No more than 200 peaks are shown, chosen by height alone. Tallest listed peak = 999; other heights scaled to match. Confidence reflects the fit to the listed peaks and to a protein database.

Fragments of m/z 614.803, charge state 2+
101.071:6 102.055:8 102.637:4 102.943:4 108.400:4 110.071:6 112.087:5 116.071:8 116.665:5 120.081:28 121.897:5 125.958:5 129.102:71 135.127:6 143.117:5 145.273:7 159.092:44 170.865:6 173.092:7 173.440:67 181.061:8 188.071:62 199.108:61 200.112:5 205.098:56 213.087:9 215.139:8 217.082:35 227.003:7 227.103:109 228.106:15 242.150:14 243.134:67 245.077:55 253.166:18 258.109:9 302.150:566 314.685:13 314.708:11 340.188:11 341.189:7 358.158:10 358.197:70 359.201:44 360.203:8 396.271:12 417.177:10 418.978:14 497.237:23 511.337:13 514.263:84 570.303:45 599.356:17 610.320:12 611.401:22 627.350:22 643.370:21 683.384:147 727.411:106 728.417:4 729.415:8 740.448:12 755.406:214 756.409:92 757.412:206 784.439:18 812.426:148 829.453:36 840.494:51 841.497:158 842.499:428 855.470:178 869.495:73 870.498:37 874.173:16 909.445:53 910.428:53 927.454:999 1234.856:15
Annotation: 101.071 [Imm-Q], 102.055 [Imm-E], 112.087 [Imm-R-NH3], 159.092 [Imm-W], 205.098 [y1], 213.087 [int. DP], 215.139 [int. EL-CO], 217.082 [a2], 242.150 [int. LQ], 243.134 [int. EL], 245.077 [b2], 302.150 [y2], 358.158 [b3], 417.177 [y3], 497.237 [b4-NH3], 511.337 [int. LRLQ], 514.263 [b4], 599.356 [a5], 610.320 [b5-NH3], 627.350 [b5], 727.411 [a6], 728.417 [a6 isotope], 755.406 [b6], 756.409 [b6 isotope], 812.426 [b7], 909.445 [b8-H2O], 910.428 [b8-NH3], 927.454 [b8]
Leading candidate: DELRLQGDPW
How sure: very high
PTMs: none
Molecular formula: C54H81N15O18
Calculated monoisotopic mass: 1227.5884 Da
From protein: Up-regulator of cell proliferation (URGCP, Q8TCY9)
Taxon: Homo sapiens
Observed mass: 1227.591 Da
Stretches of unproven order: D1-E2

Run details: Organism(s): Homo sapiens. Digestion protocol: none (no protease). Instrument for these spectra: Orbitrap Fusion.